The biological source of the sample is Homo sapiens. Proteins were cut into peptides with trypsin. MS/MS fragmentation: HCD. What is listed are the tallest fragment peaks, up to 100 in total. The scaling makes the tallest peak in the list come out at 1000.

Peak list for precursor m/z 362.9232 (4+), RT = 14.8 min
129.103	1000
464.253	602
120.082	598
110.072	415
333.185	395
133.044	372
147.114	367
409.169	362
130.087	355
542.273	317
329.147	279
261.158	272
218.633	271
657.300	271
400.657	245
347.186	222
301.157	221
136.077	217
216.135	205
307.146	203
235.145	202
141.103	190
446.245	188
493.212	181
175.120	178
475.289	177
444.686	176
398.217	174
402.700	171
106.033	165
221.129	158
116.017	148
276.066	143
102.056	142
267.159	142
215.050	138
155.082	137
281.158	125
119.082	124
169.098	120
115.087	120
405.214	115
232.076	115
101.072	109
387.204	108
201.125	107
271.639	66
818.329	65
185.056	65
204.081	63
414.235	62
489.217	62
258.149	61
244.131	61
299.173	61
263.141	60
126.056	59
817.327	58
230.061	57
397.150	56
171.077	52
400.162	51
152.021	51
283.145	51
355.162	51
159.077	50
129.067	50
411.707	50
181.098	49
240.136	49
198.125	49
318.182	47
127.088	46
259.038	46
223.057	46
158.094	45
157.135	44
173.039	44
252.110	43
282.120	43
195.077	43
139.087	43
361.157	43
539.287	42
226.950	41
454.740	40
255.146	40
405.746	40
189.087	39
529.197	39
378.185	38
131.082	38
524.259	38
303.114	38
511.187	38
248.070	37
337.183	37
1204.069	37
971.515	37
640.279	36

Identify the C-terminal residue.
Lysine (K).

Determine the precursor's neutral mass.
Subtract 1.00728 from the m/z and multiply the result by 4: 1447.664 Da.

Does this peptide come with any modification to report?
Yes, this peptide carries carbamidomethylation on C7.

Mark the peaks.
110.07: imm H; 120.08: imm F; 129.10: y1-H2O; 130.09: y1-NH3; 131.08: y2²⁺; 133.04: imm C(cam); 141.10: int(PA-CO); 147.11: y1; 169.10: int(PA); 198.13: b2-H2O; 204.08: int(AC[+57.0215]-CO); 216.14: b2; 232.08: int(AC[+57.0215]); 244.13: y2-NH3; 248.07: int(C[+57.0215]D-CO); 252.11: int(HN); 261.16: y2; 271.64: y5²⁺; 276.07: int(C[+57.0215]D); 281.16: b5²⁺; 282.12: int(GSH); 299.17: b3-H2O; 329.15: y6²⁺; 397.15: int(DGSH); 398.22: y3; 400.16: y7-H2O²⁺; 400.66: y7-NH3²⁺; 409.17: y7²⁺; 444.69: y8²⁺; 446.25: b4-H2O; 464.25: b4; 493.21: y9²⁺; 524.26: y5-H2O; 542.27: y5; 640.28: y6-NH3; 657.30: y6; 817.33: y7

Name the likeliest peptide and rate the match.
SKTFPAC[+57.0215]DGSHNK
Posterior probability: 0.99

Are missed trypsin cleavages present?
1 skipped, after K2.

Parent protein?
CDGSH iron-sulfur domain-containing protein 2 (CISD2, Q8N5K1), residues 104 to 116.

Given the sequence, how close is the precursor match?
+8.5 ppm, based on a calculated m/z of 362.9201.